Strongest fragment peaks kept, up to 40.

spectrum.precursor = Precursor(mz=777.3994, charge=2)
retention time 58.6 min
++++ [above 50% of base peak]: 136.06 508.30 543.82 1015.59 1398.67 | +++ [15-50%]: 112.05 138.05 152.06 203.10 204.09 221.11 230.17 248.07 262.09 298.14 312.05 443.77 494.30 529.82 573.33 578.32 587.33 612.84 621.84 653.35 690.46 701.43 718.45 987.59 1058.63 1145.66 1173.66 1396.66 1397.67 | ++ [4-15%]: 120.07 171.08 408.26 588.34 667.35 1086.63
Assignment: (+304.21)-RGSLPAEASC(+57.02)TT (very strong, 99%)
Mods: a TMTpro tag on the N-terminus and carbamidomethylation on C10
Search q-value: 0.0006
Organism: Homo sapiens
Neutral mass: 1552.784 Da
Residues whose order the peaks leave open: R1-L4, P5-A6
Assigned peaks: 120.07 [y1], 203.10 [y2-H2O], 221.11 [y2], 248.07 [int(SC(+57.02))], 262.09 [int(C(+57.02)T)], 298.14 [int(PAE)], 443.77 [b6++], 508.30 [b7++], 543.82 [b8++], 578.32 [b9-H2O++], 587.33 [b9++], 588.34 [b3-NH3], 667.35 [b10++], 690.46 [a4], 701.43 [b4-NH3], 718.45 [b4], 987.59 [a7], 1015.59 [b7], 1058.63 [a8], 1086.63 [b8], 1145.66 [a9], 1173.66 [b9]

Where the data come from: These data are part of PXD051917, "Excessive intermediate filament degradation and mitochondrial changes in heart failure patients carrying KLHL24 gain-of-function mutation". In terms of species, the sample is from Homo sapiens. Enzymatic digestion was performed using trypsin. Mass spectrometer Orbitrap Exploris 480, fragmentation HCD.